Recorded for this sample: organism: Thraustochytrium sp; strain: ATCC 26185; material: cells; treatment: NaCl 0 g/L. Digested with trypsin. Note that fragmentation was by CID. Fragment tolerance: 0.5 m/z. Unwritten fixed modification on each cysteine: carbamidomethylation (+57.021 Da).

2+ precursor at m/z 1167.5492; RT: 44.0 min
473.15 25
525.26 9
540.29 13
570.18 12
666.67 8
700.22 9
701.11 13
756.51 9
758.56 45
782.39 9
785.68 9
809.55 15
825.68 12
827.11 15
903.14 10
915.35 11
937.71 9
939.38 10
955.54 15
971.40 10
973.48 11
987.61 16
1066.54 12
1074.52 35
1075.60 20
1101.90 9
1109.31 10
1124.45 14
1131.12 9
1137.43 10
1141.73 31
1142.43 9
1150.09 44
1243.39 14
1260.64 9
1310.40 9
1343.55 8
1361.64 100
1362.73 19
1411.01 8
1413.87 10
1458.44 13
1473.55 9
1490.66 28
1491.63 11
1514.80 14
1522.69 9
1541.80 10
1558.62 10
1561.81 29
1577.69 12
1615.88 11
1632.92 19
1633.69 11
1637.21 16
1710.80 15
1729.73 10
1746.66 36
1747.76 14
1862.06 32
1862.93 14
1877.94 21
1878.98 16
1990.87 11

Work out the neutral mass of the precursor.
In daltons, 2333.084, from (m/z − 1.00728) × 2.

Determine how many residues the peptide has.
The peptide has 24 residues.

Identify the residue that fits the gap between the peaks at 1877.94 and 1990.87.
It works out to 112.93, which fits leucine or isoleucine (L/I) (residue mass 113.08).

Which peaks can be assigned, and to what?
y5 at 473.15 | b6-H2O or y6-H2O at 570.18 | b8-NH3 at 756.51 | y8 at 758.56 | y19^2 at 939.38 | b10-H2O at 955.54 | b10 at 973.48 | y10 at 987.61 | y11 at 1074.52 | y11 13C at 1075.60 | b12-NH3 at 1142.43 | b13 at 1260.64 | y14 at 1361.64 | y14 13C at 1362.73 | y15 at 1490.66 | y15 13C at 1491.63 | b16-H2O at 1558.62 | y16 at 1561.81 | y17 at 1632.92 | b18-NH3 or y18-NH3 at 1729.73 | y18 at 1746.66 | y18 13C at 1747.76 | b19 at 1862.06 | b19 13C at 1862.93 | y19 at 1877.94 | y19 13C at 1878.98 | y20 at 1990.87

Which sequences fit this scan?
1. GQASIMNAAEGETSTQGLDGLGAR - very high